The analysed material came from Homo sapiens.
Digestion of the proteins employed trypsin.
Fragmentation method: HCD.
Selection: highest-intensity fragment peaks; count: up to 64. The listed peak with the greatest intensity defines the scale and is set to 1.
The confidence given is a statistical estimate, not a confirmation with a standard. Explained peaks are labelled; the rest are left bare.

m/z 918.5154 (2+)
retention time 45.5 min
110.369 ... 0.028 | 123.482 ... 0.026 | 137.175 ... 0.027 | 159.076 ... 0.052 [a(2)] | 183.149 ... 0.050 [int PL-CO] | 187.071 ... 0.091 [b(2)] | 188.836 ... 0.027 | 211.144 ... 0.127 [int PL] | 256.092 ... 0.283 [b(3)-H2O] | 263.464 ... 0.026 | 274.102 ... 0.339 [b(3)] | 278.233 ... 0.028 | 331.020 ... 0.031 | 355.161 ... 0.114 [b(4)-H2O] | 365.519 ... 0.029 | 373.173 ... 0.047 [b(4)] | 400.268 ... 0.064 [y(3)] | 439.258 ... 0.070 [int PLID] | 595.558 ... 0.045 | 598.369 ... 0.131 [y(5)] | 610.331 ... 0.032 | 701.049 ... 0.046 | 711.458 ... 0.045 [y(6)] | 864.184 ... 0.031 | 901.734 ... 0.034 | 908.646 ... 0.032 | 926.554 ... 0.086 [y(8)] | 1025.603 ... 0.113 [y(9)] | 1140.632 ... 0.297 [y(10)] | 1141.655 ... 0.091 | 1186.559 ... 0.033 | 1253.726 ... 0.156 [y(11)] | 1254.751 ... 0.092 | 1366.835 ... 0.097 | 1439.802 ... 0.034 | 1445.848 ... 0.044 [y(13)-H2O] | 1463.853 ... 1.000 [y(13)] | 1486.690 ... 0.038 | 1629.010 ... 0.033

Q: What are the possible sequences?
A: DASVPLIDVTNLPTPRK
Confidence: 99%

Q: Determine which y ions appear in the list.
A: y3, y5, y6, y8, y9, y10, y11 and y13.